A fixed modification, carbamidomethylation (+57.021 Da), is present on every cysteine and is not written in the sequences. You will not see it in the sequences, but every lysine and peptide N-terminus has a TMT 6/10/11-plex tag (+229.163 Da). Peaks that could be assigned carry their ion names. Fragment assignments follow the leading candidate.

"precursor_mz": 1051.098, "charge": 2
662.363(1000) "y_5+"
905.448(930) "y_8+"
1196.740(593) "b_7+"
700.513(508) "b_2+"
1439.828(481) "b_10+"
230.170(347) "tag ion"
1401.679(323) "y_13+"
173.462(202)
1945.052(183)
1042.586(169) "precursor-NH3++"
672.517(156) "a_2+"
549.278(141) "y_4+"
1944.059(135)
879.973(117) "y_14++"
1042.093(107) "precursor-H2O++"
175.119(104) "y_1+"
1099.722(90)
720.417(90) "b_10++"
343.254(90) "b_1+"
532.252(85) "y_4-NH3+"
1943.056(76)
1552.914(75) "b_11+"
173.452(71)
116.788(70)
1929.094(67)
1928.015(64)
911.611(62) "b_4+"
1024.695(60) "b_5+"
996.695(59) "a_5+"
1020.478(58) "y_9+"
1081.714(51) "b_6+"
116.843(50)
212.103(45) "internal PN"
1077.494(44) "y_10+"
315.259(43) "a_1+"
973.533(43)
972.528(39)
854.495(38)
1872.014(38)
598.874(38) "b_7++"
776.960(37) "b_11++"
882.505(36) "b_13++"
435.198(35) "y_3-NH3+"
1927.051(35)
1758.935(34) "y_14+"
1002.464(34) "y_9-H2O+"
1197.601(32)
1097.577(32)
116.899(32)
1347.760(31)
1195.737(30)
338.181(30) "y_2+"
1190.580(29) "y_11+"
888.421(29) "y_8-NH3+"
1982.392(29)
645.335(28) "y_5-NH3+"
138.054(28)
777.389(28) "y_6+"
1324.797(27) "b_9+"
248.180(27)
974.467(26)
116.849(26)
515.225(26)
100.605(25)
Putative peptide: LKPNLGN[Deamidated]GADLPNYR
ID confidence: secure, 99%
Competing matches: none
Mods: deamidation on N7
Molecular formula: C88[13C]8H155N23[15N]2O27
Calculated mass: 2100.1733 Da
Matched intensity: 80%
Backbone bonds with an ion: 11 of 14
Protein match: Nuclear migration protein nudC (NUDC, Q9Y266)
Order not fixed by the main ion series: P3-N4, G8-A9, P12-N13

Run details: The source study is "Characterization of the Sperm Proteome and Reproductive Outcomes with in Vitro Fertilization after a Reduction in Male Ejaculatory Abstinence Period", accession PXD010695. Sample source (organism): Homo sapiens. The digestion used trypsin. Instrument: Orbitrap Fusion; fragmentation: HCD.